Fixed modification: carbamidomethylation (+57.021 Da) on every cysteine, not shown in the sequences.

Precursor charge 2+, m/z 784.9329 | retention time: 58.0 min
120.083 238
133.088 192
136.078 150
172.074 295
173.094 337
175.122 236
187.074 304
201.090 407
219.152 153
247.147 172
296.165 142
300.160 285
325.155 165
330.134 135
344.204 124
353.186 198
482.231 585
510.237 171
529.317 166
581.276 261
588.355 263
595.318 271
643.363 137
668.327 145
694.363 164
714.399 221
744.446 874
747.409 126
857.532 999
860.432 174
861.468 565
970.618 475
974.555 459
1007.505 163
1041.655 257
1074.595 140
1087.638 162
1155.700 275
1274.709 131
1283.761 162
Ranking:
#1 [-17.0265]-QALGEIIFANPEKR, good
Precursor error: +9.8 ppm | Explained intensity: 34% | Bond coverage: 9 of 13 | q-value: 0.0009 | From protein: Dephospho-CoA kinase (coaE, A0A1D2K8R8) | Neutral mass: 1567.851 Da | Order not fixed by the main ion series: Q1-L3, P11-K13
Marked peaks: 120.083 imm(F); 175.122 y1; 296.165 b3; 300.160 internal LGE; 353.186 b4; 482.231 b5; 529.317 y4; 595.318 b6; 643.363 y5; 714.399 y6; 861.468 y7; 974.555 y8; 1087.638 y9
Probable co-eluting peptide: GNLGANAILGVSIAAAR [z=2] - 172.074 b2; 588.355 y6; 744.446 y8; 857.532 y9; 970.618 y10; 1041.655 y11; 1155.700 y12; 1283.761 y14

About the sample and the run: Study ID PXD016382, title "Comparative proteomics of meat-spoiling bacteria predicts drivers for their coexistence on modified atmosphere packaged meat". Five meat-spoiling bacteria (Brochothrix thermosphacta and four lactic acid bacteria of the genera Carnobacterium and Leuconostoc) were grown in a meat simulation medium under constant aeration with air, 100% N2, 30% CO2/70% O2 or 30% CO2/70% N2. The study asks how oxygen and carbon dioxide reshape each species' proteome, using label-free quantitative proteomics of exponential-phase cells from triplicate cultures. Conditions of this sample: material: bacterial cells; medium: meat simulation medium; time: exponential growth phase. The sample was digested using trypsin. Acquired on Q Exactive HF-X with HCD.